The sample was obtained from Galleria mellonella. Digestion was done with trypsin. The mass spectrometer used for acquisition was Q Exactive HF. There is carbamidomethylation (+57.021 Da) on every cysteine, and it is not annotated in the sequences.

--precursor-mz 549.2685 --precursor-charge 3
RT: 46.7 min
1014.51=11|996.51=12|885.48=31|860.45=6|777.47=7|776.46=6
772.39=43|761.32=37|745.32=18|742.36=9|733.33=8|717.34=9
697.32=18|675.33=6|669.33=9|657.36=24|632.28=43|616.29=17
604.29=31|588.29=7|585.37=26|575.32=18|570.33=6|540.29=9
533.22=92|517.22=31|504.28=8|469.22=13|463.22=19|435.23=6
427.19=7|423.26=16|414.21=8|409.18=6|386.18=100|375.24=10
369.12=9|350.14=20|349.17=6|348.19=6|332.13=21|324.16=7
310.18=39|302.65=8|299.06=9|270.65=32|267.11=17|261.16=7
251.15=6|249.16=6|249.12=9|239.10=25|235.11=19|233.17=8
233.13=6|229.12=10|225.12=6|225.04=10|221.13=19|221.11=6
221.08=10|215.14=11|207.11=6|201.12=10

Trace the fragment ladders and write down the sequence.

Precursor neutral mass is 1644.784 Da (m/z 549.2685, charge state 3+).

Reading the y ions from the C-terminus, with water plus a proton (19.018) as the start:
y2 310.18: +291.16 = a gap that fits K + Y (order open)
y3 423.26: +113.08 = L/I
y4 570.33: +147.07 = F
y5 657.36: +87.03 = S
y6 772.39: +115.03 = D
y7 885.48: +113.09 = L/I
y8 1014.51: +129.03 = E
Intact peptide (MH+) less the final y ion: 631.28 = an unresolved gap

The b ions, taken from the N-terminus, build up from a proton (1.007):
b(n) 386.18: +385.17 = an unresolved gap
b(n) 533.22: +147.04 = M(+15.99)
b(n) 632.28: +99.06 = V
b(n) 761.32: +129.04 = E

These singly charged ions give only part of the sequence: [385.17 Da]M[Oxidation]VELDSFL[291.16 Da]. I and L are not distinguished.

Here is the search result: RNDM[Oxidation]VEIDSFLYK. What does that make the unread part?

Gap 385.17 -> RND (385.171)
Gap 291.16 -> YK (291.158)
The peptide's calculated mass is 1644.782 Da.

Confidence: almost certain
Fragment annotation: 201.12 is int(VE-CO); 207.11 is int(SF-CO); 229.12 is int(VE); 233.17 is int(FL-CO); 235.11 is int(SF); 261.16 is int(FL); 267.11 is b4++; 310.18 is y2; 332.13 is int(DSF-H2O); 348.19 is int(SFL); 350.14 is int(DSF); 386.18 is b3; 423.26 is y3; 463.22 is int(IDSF); 469.22 is b4-CH4SO; 533.22 is b4; 570.33 is y4; 604.29 is a5; 632.28 is b5; 657.36 is y5; 733.33 is a6; 761.32 is b6; 772.39 is y6; 885.48 is y7; 996.51 is y8-H2O; 1014.51 is y8